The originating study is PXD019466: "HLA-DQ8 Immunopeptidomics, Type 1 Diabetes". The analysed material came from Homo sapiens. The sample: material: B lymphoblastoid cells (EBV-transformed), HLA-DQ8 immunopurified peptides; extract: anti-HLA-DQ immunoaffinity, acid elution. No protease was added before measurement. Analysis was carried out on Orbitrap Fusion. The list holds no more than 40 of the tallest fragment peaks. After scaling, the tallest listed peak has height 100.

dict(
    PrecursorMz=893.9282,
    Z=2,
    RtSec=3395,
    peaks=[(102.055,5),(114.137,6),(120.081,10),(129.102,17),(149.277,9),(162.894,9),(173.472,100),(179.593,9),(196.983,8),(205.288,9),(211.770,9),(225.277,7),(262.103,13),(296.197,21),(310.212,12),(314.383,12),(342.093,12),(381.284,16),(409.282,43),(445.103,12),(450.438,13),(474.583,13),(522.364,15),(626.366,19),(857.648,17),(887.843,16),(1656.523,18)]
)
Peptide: LPVVINGGATSSGEQDNE, 60%
Observed mass: 1785.842 Da
What each peak is: 102.055 [imm(E)] | 262.103 [y2] | 310.212 [b3] | 381.284 [a4] | 409.282 [b4] | 522.364 [b5]